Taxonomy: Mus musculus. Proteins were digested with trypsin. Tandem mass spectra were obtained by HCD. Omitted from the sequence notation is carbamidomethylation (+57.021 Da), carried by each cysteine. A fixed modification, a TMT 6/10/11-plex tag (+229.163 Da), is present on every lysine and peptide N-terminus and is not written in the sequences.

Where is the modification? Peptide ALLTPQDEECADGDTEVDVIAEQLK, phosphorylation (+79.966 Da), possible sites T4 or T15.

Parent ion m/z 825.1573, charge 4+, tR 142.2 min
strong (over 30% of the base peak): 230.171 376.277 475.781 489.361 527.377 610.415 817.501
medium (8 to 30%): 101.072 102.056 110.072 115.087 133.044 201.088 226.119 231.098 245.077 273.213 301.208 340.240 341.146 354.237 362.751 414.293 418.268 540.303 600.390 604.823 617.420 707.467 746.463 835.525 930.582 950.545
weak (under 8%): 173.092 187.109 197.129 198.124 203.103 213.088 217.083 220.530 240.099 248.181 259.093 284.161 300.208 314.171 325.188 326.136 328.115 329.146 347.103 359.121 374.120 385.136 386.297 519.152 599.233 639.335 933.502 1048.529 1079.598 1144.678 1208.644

Checked against b6 at 933.502 and b7 at 1048.529: T4 fits, no fit for T15. The site turns out to be T4: ALLT[Phospho]PQDEECADGDTEVDVIAEQLK.

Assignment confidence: 0.99
Interpreted peaks: immonium Q = 101.07, immonium E = 102.06, immonium C(cam) = 133.04, internal AE-CO = 173.09, internal PQ-CO = 198.12, internal AE = 201.09, internal TE-CO = 203.10, internal TE-H2O = 213.09, internal DT = 217.08, internal PQ = 226.12, tag ion = 230.17, internal TE = 231.10, internal DE = 245.08, internal EE = 259.09, a1 = 273.21, b1 = 301.21, internal VDV = 314.17, internal AEQ = 329.15, internal PQD = 341.15, internal CAD = 347.10, internal ADGD = 359.12, internal DEE = 374.12, y1 = 376.28, a2 = 386.30, b2 = 414.29, y2 = 489.36, b3 = 527.38, internal PQDEE = 599.23, y3-NH3 = 600.39, b4-H3PO4 = 610.42, y3 = 617.42, b5-H3PO4 = 707.47, y4 = 746.46, y5 = 817.50, b6-H3PO4 = 835.53, y6 = 930.58, b6 = 933.50, b7-H3PO4 = 950.55, b7 = 1048.53, b8-H3PO4 = 1079.60, y8 = 1144.68, b9-H3PO4 = 1208.64